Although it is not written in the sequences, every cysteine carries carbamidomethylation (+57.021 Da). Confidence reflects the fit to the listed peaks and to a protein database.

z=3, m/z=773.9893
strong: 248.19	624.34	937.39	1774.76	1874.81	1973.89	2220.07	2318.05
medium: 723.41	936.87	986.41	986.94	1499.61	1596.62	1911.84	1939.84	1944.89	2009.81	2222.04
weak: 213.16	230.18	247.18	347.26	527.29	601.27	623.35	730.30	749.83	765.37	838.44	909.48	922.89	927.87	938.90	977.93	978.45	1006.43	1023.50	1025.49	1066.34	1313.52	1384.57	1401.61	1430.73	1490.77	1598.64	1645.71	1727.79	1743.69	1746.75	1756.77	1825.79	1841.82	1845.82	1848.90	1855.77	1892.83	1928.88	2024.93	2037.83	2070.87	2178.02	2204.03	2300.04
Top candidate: VLS[+79.9663]DS[+79.9663]EDEEK[+4.0251]DADVPGTSTR[+6.0201] - 90%
Chemical formula: C80[13C]6H138[2H]4N24O46P2 | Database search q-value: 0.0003 | From protein: PH-interacting protein (PHIP, Q8WWQ0) | Location: 1279-1298 | Organism: Homo sapiens | Order not fixed by the main ion series: V1-L2, S3-D4, S5-E6, D7-D11, G16-R20
Interpreted peaks: b2 213.16, y5 527.29, y6 624.34, y7 723.41, y14(2+) 765.37, y8 838.44, y9 909.48, b11-H3PO4 1313.52, b12-H3PO4 1384.57, b14-H3PO4 1598.64, y16-H3PO4 1727.79, y16 1825.79, y18-H3PO4 2009.81

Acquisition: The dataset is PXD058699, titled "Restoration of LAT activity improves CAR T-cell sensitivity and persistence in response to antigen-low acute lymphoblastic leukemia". The sample comes from Homo sapiens. Proteolytic enzyme: trypsin. The peptides were measured on Q Exactive HF-X. Fragments with a clear isotope pattern were recalculated as singly charged ions.